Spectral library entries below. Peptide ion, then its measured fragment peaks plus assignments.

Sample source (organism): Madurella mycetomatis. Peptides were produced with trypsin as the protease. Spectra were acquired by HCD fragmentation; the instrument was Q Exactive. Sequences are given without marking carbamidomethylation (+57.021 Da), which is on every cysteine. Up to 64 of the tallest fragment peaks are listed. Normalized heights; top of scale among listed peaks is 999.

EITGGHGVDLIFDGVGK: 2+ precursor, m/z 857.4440
141.102 76
147.102 133
147.113 292 y1
167.093 101
169.098 88
171.113 94
178.454 82
178.844 69
183.149 108
186.124 207 y2-H2O
187.106 83 y2-NH3
197.128 162
204.134 999 y2
211.144 122
213.087 98
215.139 605 a2
229.117 109 DL internal
237.656 84
243.131 109 b2
252.109 117 GGH internal
260.197 88
263.104 155 FD internal
272.123 89 GVD internal
284.124 88
286.141 117
303.206 95 y3
308.162 110
313.186 104
313.580 86
320.124 109 FDG internal
325.159 114
331.134 110
353.153 124
360.225 573 y4
366.287 103
410.182 98
423.435 104
454.728 94
475.250 318 y5
509.242 113
567.294 127
577.275 165 b6-H2O
595.286 174 b6
604.301 159 y6-H2O
622.321 285 y6
628.836 147 y12 2+
634.298 175 b7-H2O
652.311 243 b7
705.373 105
737.370 176
751.368 112 b8
817.188 107
848.387 310 b9-H2O
850.425 188
851.440 128
866.400 330 b9
890.452 257
961.476 154 b10-H2O
963.505 245 y9
979.489 391 b10
980.478 338
1120.606 271
1134.613 110
1411.683 152 b14
ID confidence: 99%

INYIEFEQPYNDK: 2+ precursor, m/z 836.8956
143.866 47
146.544 52
147.113 85 y1
158.093 46
159.091 64
173.411 52
175.119 64
183.113 144
183.150 127
200.139 90 a2
211.108 116 b2-NH3
211.143 85
226.118 90 QP internal
228.134 999 b2
233.128 137 PY-CO internal
240.096 76
249.160 147
250.118 219
261.122 64 PY internal
262.141 85 y2
277.118 115 EF internal
300.328 70
314.336 69
326.171 147
342.512 90
346.174 108
359.155 152 y3-NH3
374.167 79 b3-NH3
376.181 219 y3
391.198 349 b3
459.258 98
490.188 179
601.256 79
618.288 136 y5-H2O
619.273 136 y5-NH3
636.297 932 y5
747.330 180 y6-NH3
1169.522 158 y9
ID confidence: 99%